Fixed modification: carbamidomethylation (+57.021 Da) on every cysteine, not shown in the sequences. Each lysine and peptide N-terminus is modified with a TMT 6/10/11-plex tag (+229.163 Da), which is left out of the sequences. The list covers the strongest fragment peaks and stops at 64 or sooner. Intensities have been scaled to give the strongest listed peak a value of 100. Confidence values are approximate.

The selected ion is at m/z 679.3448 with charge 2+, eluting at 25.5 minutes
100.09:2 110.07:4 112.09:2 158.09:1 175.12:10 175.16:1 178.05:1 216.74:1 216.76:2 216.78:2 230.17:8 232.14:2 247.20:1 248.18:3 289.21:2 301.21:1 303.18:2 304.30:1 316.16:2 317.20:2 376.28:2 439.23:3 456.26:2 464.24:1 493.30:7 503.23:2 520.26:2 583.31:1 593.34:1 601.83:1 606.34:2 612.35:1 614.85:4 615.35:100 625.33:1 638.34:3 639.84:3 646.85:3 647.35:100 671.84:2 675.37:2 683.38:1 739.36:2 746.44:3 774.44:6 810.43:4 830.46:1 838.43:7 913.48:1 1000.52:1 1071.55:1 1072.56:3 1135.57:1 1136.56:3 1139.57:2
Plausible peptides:
* SM(ox)FAGVPTM(ox)R [90%]
Modifications: oxidation on M2 and oxidation on M9
Chemical formula: C55[13C]4H97N14[15N]O17S2
Calculated mass: 1356.6733 Da
Explained intensity: 46%
Bonds covered: 5 of 9
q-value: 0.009
Precursor neutral mass: 1356.675 Da
Order taken from the database: F3-G5, P7-M9
Peak assignments:
100.09 2 ?
110.07 4 ?
112.09 2 imm R-NH3
158.09 1 y(1)-NH3
175.12 10 y(1)
175.16 1 ?
178.05 1 ?
216.74 1 ?
216.76 2 ?
216.78 2 ?
230.17 8 intact tag
232.14 2 ?
247.20 1 ?
248.18 3 ?
289.21 2 a(1)
301.21 1 ?
303.18 2 ?
304.30 1 ?
316.16 2 ?
317.20 2 b(1)
376.28 2 ?
439.23 3 ?
456.26 2 y(4)-CH4SO
464.24 1 b(2)
493.30 7 ?
503.23 2 y(4)-NH3
520.26 2 y(4)
583.31 1 a(3)
593.34 1 ?
601.83 1 ?
606.34 2 ?
612.35 1 y(6)-CH4SO
614.85 4 ?
615.35 100 ?
625.33 1 ?
638.34 3 ?
639.84 3 ?
646.85 3 ?
647.35 100 p-CH4SO 2+
671.84 2 ?
675.37 2 b(5)-CH4SO
683.38 1 ?
739.36 2 b(5)
746.44 3 ?
774.44 6 b(6)-CH4SO
810.43 4 ?
830.46 1 y(8)-CH4SO
838.43 7 b(6)
913.48 1 ?
1000.52 1 ?
1071.55 1 ?
1072.56 3 ?
1135.57 1 ?
1136.56 3 ?
1139.57 2 ?

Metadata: Sample source (organism): Rattus norvegicus. The enzyme used for digestion was trypsin. Acquisition: HCD on Q Exactive HF.